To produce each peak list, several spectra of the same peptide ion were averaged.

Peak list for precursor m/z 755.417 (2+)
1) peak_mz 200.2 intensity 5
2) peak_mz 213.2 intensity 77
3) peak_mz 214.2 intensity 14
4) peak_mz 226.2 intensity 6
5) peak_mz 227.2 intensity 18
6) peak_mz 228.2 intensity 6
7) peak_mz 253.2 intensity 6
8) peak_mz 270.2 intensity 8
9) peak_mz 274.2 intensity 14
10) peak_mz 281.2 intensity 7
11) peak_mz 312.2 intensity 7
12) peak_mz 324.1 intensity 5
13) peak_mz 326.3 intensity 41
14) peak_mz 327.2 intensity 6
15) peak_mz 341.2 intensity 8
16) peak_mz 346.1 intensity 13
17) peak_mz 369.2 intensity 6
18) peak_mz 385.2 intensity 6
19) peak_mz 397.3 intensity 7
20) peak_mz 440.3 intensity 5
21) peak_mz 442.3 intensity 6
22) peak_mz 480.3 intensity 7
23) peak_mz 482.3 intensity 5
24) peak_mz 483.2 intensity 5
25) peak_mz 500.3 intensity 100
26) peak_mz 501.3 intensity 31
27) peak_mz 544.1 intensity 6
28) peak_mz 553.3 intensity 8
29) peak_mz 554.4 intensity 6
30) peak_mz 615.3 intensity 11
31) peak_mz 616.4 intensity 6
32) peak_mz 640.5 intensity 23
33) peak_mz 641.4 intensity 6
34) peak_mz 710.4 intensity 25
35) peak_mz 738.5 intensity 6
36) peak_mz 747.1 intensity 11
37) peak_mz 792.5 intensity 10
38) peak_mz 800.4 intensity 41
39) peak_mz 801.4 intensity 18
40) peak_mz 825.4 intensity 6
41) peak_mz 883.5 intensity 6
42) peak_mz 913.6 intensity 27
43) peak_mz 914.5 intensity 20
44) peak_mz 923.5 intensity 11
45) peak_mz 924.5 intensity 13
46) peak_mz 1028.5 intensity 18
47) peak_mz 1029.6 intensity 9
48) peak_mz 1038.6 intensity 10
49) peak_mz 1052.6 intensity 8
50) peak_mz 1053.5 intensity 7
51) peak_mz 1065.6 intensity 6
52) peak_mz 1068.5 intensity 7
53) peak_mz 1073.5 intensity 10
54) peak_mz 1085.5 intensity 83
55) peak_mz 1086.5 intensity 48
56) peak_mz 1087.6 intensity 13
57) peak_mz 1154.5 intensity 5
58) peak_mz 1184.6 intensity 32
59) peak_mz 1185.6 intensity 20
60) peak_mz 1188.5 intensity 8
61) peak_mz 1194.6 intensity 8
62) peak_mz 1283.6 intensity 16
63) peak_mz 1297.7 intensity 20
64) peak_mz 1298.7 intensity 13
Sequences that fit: {"VILVGN[+0.9840]LGQDPEVR": "almost certain"}
Modified residues: deamidation on N6 | Formula: C66H112N18O22 | Calculated mass: 1508.8199 Da | Intensity explained: 68% | Taxon: Escherichia coli
Annotated peaks: 213.2 [b2] | 274.2 [y2] | 326.3 [b3] | 385.2 [y3-H2O] | 397.3 [a4] | 500.3 [y4] | 501.3 [y4 isotope] | 615.3 [y5] | 640.5 [y12-H2O++] | 710.4 [b7] | 800.4 [y7] | 801.4 [y7 isotope] | 913.6 [y8] | 914.5 [y8 isotope] | 1028.5 [y9] | 1029.6 [y9 isotope] | 1068.5 [y10-NH3] | 1085.5 [y10] | 1086.5 [y10 isotope] | 1184.6 [y11] | 1185.6 [y11 isotope] | 1297.7 [y12] | 1298.7 [y12 isotope]

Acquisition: Derived from Escherichia coli. Ion dissociation was performed by HCD. Low-resolution MS/MS; allow 0.5 m/z on fragment masses.